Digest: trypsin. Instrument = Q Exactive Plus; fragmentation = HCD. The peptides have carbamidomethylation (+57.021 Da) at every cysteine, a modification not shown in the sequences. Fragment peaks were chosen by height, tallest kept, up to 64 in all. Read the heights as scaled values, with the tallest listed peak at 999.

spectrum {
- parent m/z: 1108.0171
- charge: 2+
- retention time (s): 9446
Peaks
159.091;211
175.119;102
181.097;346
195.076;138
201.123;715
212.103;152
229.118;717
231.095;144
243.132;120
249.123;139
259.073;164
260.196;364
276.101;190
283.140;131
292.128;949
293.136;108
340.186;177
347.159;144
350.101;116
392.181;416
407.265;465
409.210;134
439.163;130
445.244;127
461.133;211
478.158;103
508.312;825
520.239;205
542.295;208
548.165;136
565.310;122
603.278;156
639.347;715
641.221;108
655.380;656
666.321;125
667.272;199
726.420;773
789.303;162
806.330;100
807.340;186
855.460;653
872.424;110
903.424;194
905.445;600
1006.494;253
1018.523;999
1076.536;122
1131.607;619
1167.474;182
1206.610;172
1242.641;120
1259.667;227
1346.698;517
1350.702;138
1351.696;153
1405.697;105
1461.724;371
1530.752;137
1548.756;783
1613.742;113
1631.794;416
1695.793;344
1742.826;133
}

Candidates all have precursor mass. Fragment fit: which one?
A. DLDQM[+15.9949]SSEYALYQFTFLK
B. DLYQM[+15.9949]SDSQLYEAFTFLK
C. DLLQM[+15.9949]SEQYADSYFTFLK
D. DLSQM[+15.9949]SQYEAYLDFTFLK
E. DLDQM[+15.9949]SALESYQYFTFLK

Candidate B.

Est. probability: 0.99
Fragment annotation:
201.123,a2
229.118,b2
249.123,FT internal
260.196,y2
276.101,QM[+15.9949] internal
292.128,YQ internal
350.101,M[+15.9949]SD internal
392.181,b3
407.265,y3
439.163,YQM[+15.9949] internal
478.158,QM[+15.9949]SD internal
508.312,y4
520.239,b4
603.278,b5-64
655.380,y5
667.272,b5
726.420,y6
855.460,y7
903.424,y15-18^2
1018.523,y8
1131.607,y9
1242.641,y10-17
1259.667,y10
1346.698,y11
1461.724,y12
1530.752,y13-18
1548.756,y13
1631.794,y14-64
1695.793,y14